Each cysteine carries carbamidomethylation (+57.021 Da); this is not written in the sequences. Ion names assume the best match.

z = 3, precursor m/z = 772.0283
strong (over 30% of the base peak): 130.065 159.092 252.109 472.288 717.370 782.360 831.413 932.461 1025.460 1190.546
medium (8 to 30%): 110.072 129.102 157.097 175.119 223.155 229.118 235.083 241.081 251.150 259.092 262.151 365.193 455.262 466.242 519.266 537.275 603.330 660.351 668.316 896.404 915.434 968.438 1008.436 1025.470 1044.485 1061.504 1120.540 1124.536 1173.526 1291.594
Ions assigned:
- 110.072: H immonium
- 129.102: int GV-CO
- 157.097: int GV
- 159.092: W immonium
- 175.119: y1
- 223.155: int HL-CO
- 229.118: int VE
- 235.083: b2-NH3
- 241.081: int EE-H2O
- 251.150: int HL
- 252.109: b2
- 259.092: int EE
- 262.151: y2
- 365.193: b3
- 455.262: y4-NH3
- 466.242: b4
- 472.288: y4
- 519.266: b5-H2O
- 537.275: b5
- 603.330: y5
- 660.351: y6
- 668.316: b6
- 717.370: y7
- 782.360: b7
- 831.413: y8
- 915.434: y9-NH3
- 932.461: y9
- 968.438: b8
- 1008.436: b9-NH3
- 1025.460: b9
- 1044.485: y10-NH3
- 1061.504: y10
- 1124.536: b10
- 1173.526: y11-NH3
- 1190.546: y11
Best match: NHLTAMNWGVEETNGGMPLSR, probability 0.99
Modifications: none
Calculated monoisotopic mass: 2313.0630 Da
Error: +0.0 ppm
Share of listed intensity explained: 89%
Bond coverage: 18 of 20
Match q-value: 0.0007
Order not shown by the fragments: N1-H2, P18-L19

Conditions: The study's record names Spodoptera frugiperda and Trichoplusia ni. The sample: strain: Sf21; material: cells; extract: tryptic peptides, high pH reversed-phase prefractionated; method: MaxQuant Andromeda peak list, HCD FTMS. The protein sample was treated with trypsin for digestion. Note that fragments of known charge are reported as if singly charged.